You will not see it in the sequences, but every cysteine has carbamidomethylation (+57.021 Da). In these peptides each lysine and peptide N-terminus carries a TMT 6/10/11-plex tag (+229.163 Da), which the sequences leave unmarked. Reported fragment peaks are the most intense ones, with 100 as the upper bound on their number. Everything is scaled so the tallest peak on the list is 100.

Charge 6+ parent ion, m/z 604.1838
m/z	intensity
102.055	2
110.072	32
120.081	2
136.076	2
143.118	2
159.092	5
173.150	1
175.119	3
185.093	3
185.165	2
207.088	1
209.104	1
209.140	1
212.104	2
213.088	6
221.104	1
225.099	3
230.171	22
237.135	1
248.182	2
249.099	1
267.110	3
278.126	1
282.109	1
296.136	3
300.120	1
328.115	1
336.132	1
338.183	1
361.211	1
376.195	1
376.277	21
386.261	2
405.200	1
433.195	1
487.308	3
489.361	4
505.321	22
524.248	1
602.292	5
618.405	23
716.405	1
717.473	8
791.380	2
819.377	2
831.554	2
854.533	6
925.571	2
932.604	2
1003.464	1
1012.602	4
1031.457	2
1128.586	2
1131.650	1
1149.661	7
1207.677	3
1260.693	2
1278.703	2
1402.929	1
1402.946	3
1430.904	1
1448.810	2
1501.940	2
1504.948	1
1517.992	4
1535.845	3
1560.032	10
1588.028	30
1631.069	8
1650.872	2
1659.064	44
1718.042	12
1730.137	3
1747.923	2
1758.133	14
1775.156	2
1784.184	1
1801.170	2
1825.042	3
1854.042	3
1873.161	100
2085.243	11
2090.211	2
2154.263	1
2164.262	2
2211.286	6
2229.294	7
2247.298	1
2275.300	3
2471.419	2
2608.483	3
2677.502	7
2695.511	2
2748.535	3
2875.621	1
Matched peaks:
- 376.277: y1 +K
- 505.321: y2 +E
- 618.405: y3 +L
- 717.473: y4 +V
- 854.533: y5 +H
- 925.571: y6 +A
- 1012.602: y7 +S
- 1149.661: y8 +H
- 1278.703: y9 +E
- 1448.810: y11 +GL
- 1535.845: y12 +S
- 1650.872: y13 +D
- 1747.923: y14 +P
- 361.211: b1 +M
- 831.554: b3 +KL
- 932.604: b4 +T
- 1402.946: b6 +LK
- 1588.028: b9 +GGA
- 1659.064: b10 +A
- 1758.133: b11 +V
- 1873.161: b12 +D
- 2085.243: b14 +PD
- 2229.294: b16 +SG
- 2471.419: b18 +LE
- 2608.483: b19 +H
- 2695.511: b20 +S
- 487.308: y2-H2O
- 1131.650: y8-H2O
- 1260.693: y9-H2O
- 2154.263: b15-H2O
- 2211.286: b16-H2O
- 2677.502: b20-H2O
- 2748.535: b21-H2O
- 1560.032: a9
- 1631.069: a10
- 1730.137: a11
- 185.093: int(DP-CO)
- 207.088: int(HS-H2O)
- 209.104: int(AH)
- 209.140: int(HV-CO)
- 213.088: int(DP)
- 225.099: int(HS)
- 237.135: int(HV)
- 249.099: int(EH-H2O)
- 267.110: int(EH)
- 278.126: int(HSA-H2O)
- 282.109: int(PDS-H2O)
- 296.136: int(HSA)
- 300.120: int(PDS)
- 328.115: int(DPD)
- 433.195: int(HSAH)
- 102.055: immonium E
- 110.072: immonium H
- 230.171: intact tag
Likeliest peptide: MKLTLKGGAAVDPDSGLEHSAHVLEK
Estimated probability: 99%
Modifications: only the fixed ones
Molecular formula: C149[13C]16H275N37[15N]4O46S
Monoisotopic mass: 3619.0579 Da
Precursor mass error: +0.3 ppm
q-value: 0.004
Protein: Poly [ADP-ribose] polymerase 1 (PARP1, P09874)
Protein's organism: Homo sapiens
Precursor neutral mass: 3619.059 Da

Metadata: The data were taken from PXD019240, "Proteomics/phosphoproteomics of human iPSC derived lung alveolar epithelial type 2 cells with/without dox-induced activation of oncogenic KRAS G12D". The sample is from Homo sapiens. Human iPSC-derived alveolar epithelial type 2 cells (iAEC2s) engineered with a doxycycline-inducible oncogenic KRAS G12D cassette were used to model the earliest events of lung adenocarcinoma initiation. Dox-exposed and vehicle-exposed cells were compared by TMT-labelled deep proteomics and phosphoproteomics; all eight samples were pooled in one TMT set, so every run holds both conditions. Recorded for this sample: strain: iPSC line with NKX2-1 GFP and SFTPC tdTomato reporters; material: iPSC-derived alveolar epithelial type 2 cells; genotype: doxycycline-inducible KRAS G12D in AAVS1; extract: whole proteome; tmt mix: doxycycline vs vehicle. Proteins were proteolysed with trypsin. Instrument = Q Exactive HF-X. Processing: isotope clusters collapsed and converted to charge 1; other peaks left as measured.